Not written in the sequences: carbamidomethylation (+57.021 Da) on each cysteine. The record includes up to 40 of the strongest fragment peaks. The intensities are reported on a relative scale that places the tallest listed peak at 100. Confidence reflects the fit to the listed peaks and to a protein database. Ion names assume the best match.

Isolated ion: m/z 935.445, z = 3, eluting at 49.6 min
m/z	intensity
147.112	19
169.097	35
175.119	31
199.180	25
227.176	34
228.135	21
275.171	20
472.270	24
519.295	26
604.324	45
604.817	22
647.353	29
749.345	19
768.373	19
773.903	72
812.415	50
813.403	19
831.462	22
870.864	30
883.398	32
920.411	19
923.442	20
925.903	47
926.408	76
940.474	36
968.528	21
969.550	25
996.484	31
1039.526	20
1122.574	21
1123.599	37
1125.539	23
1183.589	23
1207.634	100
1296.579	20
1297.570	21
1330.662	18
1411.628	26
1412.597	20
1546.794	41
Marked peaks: y1 147.112; y12^2 604.324; y8 812.415; y9-NH3 923.442; y9 940.474; y10 1039.526; y12 1207.634
Hits:
1. VWEYSSTIQSSDDVPAVQGSSSFSLK, toss-up
Observed mass: 2803.313 Da

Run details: The sample derives from Bos taurus. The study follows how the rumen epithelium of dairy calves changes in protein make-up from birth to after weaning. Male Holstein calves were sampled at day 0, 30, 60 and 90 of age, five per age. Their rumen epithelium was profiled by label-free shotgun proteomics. The sample: strain: Holstein; material: rumen epithelium. The proteins were cleaved with trypsin. The peptide ions were fragmented by HCD; the mass spectrometer was Q Exactive HF.